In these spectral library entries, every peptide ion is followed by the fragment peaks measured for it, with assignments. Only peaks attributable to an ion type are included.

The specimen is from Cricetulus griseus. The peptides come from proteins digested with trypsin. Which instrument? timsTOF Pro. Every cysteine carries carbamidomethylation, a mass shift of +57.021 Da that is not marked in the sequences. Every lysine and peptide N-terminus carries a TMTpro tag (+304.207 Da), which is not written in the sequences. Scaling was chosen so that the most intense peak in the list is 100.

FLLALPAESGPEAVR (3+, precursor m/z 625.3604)
158.094 17 y1-17
175.117 37 y1
345.225 6 y3
397.210 9 int. PEAV
452.283 27 b1
565.362 98 b2
650.454 19 a3
678.447 100 b3
715.375 39 y7
721.493 7 a4
749.486 82 b4
844.420 35 y8
862.589 6 b5
915.450 80 y9
995.466 7 y10-17
1012.508 72 y10
Match confidence: 99%

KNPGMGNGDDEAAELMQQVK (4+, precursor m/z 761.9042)
104.053 9 imm(M)
343.140 8 int. PGMG
451.319 41 y1
550.389 32 y2
678.446 35 y3
789.479 14 y4-17
806.507 17 y4
851.555 34 b2
933.471 9 b13^2+
937.549 8 y5
1136.656 35 b5
1193.688 12 b6
1307.742 19 b7
1479.780 18 b9
1594.808 81 b10
1695.860 14 a11
1723.852 90 b11
1776.864 7 b12-18
1794.888 42 b12
1848.906 7 b13-17
1865.934 47 b13
1994.968 100 b14
Match confidence: 99%

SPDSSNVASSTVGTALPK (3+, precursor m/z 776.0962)
372.186 7 int. SNVA
392.246 9 b1
451.319 11 y1
548.372 100 y2
604.323 7 b3
661.454 11 y3
691.356 12 b4
760.382 21 b5-18
778.393 19 b5
874.433 4 b6-18
890.564 17 y6
892.431 72 b6
1062.536 6 b8
1149.555 4 b9
Match confidence: 99%